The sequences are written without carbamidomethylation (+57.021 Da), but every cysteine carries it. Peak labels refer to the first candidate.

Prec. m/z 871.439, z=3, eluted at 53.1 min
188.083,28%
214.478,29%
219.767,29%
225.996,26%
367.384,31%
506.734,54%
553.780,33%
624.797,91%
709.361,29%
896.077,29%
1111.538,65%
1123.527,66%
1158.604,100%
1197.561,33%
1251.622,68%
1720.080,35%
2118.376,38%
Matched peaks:
709.361	y6
1123.527	y10
1251.622	y11 +K
506.734	b9^2+
1111.538	b10 +V
624.797	b11^2+ +H
Candidate sequences:
1. ERHDGGFNVVHIKDAIDNTFATR (90%)
Mods: none | Theoretical neutral mass: 2611.2891 Da | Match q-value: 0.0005

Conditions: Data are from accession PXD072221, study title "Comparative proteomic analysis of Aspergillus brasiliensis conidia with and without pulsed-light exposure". Sample organism: Aspergillus brasiliensis CBS 101740. Sample conditions: strain: CBS 101740; material: conidia; treatment: pulsed light; dose: 1.24 J/cm2. Digestion: trypsin. Acquisition instrument: Q Exactive HF.